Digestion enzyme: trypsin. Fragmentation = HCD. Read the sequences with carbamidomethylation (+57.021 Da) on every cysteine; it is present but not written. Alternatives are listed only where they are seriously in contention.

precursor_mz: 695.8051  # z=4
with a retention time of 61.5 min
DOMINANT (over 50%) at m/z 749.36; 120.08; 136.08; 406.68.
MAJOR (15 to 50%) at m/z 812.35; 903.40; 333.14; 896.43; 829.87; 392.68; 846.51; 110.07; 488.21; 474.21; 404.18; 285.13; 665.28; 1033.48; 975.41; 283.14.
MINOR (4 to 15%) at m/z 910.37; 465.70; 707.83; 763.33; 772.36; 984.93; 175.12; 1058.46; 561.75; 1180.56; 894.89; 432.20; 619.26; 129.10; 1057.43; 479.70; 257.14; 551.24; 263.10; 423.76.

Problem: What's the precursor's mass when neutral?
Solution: 2779.191 Da = 4 × (m/z − 1.00728).

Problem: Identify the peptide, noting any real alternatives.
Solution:
1. HFHENFYFDESFFHFPFNSER (prob. 0.99)

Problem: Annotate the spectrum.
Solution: 175.12 (y1 +R), 749.36 (y6), 896.43 (y7 +F), 1033.48 (y8 +H), 1180.56 (y9 +F), 707.83 (y11^2+ +SF), 772.36 (y12^2+ +E), 829.87 (y13^2+ +D), 903.40 (y14^2+ +F), 984.93 (y15^2+ +Y), 1058.46 (y16^2+ +F), 285.13 (b2 +HF), 551.24 (b4 +HE), 665.28 (b5 +N), 333.14 (b5^2+), 812.35 (b6 +F), 406.68 (b6^2+), 975.41 (b7 +Y), 488.21 (b7^2+), 561.75 (b8^2+ +F), 619.26 (b9^2+ +D), 894.89 (y14-NH3^2+), 404.18 (b3-H2O), 479.70 (b7-NH3^2+), 257.14 (a2), 263.10 (int FD), 432.20 (int FFH), 110.07 (imm. H), 120.08 (imm. F), 136.08 (imm. Y)